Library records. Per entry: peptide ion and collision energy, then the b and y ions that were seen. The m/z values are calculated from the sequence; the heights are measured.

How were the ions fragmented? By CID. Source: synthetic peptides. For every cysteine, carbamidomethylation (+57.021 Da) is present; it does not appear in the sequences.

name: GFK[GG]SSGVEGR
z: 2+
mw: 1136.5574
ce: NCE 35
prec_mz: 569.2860
mzs: [175.12, 232.14, 361.18, 447.24, 460.25, 467.24, 517.27, 534.27, 540.78, 604.30, 621.30, 678.32, 691.34, 777.39, 906.43, 933.47, 963.45]
intensities: [0.01, 0.12, 0.19, 0.73, 0.06, 1.00, 0.17, 0.17, 0.14, 0.29, 0.06, 0.03, 0.92, 0.11, 0.08, 0.05, 0.01]
assignment: ["y1", "y2", "y3", "b3", "y4", "y8^2", "y5", "b4", "y9^2", "y6", "b5", "b6", "y7", "b7", "b8", "y8", "b9"]

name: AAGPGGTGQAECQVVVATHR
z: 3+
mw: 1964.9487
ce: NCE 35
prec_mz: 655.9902
mzs: [341.70, 354.18, 411.20, 413.23, 484.26, 512.25, 535.28, 583.33, 599.80, 635.32, 682.40, 699.35, 727.86, 778.39, 781.47, 806.90, 835.41, 883.93, 896.43, 897.41, 912.44]
intensities: [0.06, 0.06, 0.12, 0.19, 0.31, 0.06, 0.12, 0.81, 0.06, 0.94, 0.44, 0.12, 1.00, 0.50, 0.12, 0.87, 0.44, 0.56, 0.12, 0.06, 0.56]
assignment: ["y6^2", "b5", "b6", "y3", "y4", "b7", "y9^2", "y5", "y10^2", "y11^2", "y6", "y12^2", "y13^2", "y14^2", "y7", "y15^2", "y16^2", "y17^2", "b19^2", "b11", "y18^2"]

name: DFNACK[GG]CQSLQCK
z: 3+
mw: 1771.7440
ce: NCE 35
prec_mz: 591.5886
mzs: [218.10, 263.10, 307.14, 377.15, 382.19, 425.68, 435.20, 448.18, 462.21, 505.69, 548.29, 569.72, 583.28, 608.21, 613.24, 635.32, 663.29, 669.78, 698.81, 733.81, 755.83, 763.38, 813.83, 850.35, 923.41, 1010.38]
intensities: [0.01, 0.12, 0.07, 0.06, 0.02, 0.02, 0.08, 0.11, 0.10, 0.04, 0.15, 0.08, 0.09, 0.03, 0.03, 0.22, 0.47, 0.04, 0.58, 0.04, 1.00, 0.10, 0.04, 0.04, 0.03, 0.01]
assignment: ["y3^2", "b2", "y2", "b3", "y6^2", "b6^2", "y3", "b4", "y7^2", "b7^2", "y4", "b8^2", "y8^2", "b5", "b9^2", "y5", "y9^2", "b10^2", "y10^2", "b11^2", "y11^2", "y6", "b12^2", "b6", "y7", "b7"]

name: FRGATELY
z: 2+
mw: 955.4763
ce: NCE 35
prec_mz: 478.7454
mzs: [182.08, 295.17, 304.18, 388.21, 424.21, 432.24, 525.26, 533.28, 653.31, 662.33, 775.41]
intensities: [0.47, 0.14, 0.02, 0.30, 0.01, 0.03, 0.02, 0.04, 0.02, 0.24, 1.00]
assignment: ["y1", "y2", "b2", "b7^2", "y3", "b4", "y4", "b5", "y6", "b6", "b7"]